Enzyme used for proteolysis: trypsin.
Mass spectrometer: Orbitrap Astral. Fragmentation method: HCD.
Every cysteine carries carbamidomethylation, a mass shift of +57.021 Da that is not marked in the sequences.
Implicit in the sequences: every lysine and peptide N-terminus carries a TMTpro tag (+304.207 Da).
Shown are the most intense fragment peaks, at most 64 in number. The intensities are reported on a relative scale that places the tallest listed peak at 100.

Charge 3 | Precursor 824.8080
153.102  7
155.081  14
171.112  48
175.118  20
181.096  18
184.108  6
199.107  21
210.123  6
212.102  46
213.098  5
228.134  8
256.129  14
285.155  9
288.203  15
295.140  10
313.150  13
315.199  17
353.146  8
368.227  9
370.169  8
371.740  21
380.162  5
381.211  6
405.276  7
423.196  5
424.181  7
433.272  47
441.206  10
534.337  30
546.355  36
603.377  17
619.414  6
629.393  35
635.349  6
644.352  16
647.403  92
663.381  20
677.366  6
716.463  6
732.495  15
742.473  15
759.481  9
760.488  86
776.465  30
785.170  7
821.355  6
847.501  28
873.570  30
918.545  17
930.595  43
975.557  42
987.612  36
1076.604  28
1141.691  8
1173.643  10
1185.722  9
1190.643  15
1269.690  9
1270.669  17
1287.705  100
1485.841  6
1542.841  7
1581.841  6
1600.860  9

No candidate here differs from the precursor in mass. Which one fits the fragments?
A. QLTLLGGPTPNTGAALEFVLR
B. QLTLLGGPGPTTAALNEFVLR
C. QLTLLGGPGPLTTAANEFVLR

Select A (QLTLLGGPTPNTGAALEFVLR).

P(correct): 0.99
Fragment assignments: 1287.705 = y12, 647.403 = b3, 760.488 = b4, 171.112 = int(LG), 433.272 = b1, 212.102 = int(PN), 930.595 = b6, 975.557 = y9, 987.612 = b7, 546.355 = b2, 629.393 = b3-H2O, 534.337 = y4, 873.570 = b5, 776.465 = y6, 847.501 = y7, 1076.604 = y10, 199.107 = int(PT), 175.118 = y1, 663.381 = y5, 181.096 = int(PT-H2O), 918.545 = y8, 1270.669 = y12-NH3, 644.352 = y12²⁺, 288.203 = y2, 1190.643 = y11, 742.473 = b4-H2O, 732.495 = a4, 155.081 = int(GP), 256.129 = int(GPT), 313.150 = int(TPN), 295.140 = int(TPN-H2O), 441.206 = int(PNTGA), 1269.690 = y12-H2O, 1185.722 = b9, 370.169 = int(PNTG), 228.134 = int(LGG), 1542.841 = y15, 405.276 = a1, 184.108 = int(PN-CO), 635.349 = y12-H2O²⁺, 1581.841 = y16-H2O, 619.414 = a3